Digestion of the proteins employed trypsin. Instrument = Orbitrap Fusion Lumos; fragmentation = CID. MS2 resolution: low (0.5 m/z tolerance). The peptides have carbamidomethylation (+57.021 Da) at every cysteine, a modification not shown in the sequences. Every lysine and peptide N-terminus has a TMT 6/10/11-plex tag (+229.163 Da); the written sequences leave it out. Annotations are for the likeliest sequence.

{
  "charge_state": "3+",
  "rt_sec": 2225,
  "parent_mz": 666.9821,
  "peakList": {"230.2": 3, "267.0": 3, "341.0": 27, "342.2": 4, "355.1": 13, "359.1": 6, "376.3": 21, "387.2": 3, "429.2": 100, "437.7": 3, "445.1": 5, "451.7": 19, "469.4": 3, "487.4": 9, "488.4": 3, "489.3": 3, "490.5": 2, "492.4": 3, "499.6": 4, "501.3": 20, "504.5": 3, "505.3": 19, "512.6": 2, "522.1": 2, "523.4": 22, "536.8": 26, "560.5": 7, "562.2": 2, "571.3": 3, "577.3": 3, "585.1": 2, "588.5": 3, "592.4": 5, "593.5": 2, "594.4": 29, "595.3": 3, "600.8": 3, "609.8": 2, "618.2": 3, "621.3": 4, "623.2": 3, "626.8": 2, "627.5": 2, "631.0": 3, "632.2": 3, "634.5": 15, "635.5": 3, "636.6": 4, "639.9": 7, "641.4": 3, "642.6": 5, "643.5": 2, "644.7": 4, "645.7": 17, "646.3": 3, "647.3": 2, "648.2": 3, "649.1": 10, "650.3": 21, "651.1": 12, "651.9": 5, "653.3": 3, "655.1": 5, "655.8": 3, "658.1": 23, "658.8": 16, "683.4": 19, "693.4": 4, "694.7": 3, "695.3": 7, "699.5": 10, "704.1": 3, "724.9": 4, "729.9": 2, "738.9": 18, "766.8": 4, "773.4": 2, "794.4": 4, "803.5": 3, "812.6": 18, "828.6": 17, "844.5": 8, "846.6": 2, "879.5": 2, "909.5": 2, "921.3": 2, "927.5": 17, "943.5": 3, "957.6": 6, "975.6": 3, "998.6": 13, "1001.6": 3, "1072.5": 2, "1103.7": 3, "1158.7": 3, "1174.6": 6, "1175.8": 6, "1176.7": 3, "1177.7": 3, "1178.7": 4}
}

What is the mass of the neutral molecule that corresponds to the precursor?
The calculation (m/z − 1.00728) × 3 returns 1997.924 Da.

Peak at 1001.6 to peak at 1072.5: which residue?
The two peaks differ by 70.9; this matches alanine (A), residue mass 71.0.

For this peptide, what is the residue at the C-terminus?
Lysine (K)

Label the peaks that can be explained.
- 376.3: y1
- 451.7: b6(2+)
- 501.3: b7(2+)
- 505.3: y2-H2O
- 523.4: y2
- 536.8: b8(2+)
- 571.3: b3
- 594.4: b9(2+)
- 658.8: b10(2+)
- 683.4: y3
- 738.9: b11(2+)
- 773.4: b5
- 794.4: y4-H2O
- 812.6: y4 or b12(2+)
- 927.5: y5
- 998.6: y6
- 1001.6: b7
- 1072.5: b8

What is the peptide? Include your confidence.
M[Oxidation]GHSDEVADECFK (confidence 0.99)